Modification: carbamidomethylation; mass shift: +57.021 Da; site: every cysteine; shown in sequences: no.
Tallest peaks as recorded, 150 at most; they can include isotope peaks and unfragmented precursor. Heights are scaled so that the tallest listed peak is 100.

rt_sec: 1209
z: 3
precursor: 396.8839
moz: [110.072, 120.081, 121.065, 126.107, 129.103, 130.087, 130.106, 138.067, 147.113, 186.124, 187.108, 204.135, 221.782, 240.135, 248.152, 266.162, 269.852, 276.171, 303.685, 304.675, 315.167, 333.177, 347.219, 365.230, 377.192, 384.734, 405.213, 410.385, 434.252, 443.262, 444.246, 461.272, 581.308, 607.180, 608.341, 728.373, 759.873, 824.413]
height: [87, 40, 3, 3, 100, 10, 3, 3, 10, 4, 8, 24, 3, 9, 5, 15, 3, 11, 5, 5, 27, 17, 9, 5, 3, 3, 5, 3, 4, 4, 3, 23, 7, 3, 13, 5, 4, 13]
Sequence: HKVSEFKEGK
Confidence: very strong
Modifications: none
Formula: C53H85N15O16
Calculated mass: 1187.6299 Da
Precursor mass error: -0.0 ppm
Explained intensity: 91%
Residues whose order the peaks leave open: H1-K2, S4-E5
Peak labels: 110.072 = imm(H); 120.081 = imm(F); 129.103 = y1-H2O; 130.087 = y1-NH3; 130.106 = y1-H2O isotope; 147.113 = y1; 186.124 = y2-H2O; 187.108 = y2-NH3; 204.135 = y2; 248.152 = b2-H2O; 266.162 = b2; 276.171 = int. FK; 304.675 = y5^2; 315.167 = y3-H2O; 333.177 = y3; 347.219 = b3-H2O; 365.230 = b3; 405.213 = int. EFK; 434.252 = b4-H2O; 443.262 = y4-H2O; 444.246 = y4-NH3; 461.272 = y4; 581.308 = b5; 608.341 = y5; 728.373 = b6; 824.413 = y7

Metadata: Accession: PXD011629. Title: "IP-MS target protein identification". Sample conditions: material: SDS-PAGE gel band of immunoprecipitate; treatment: immunoprecipitation with monoclonal antibody; extract: antibody pull-down, in-gel digest. Digestion of the proteins employed trypsin. MS2 fragmentation method: HCD.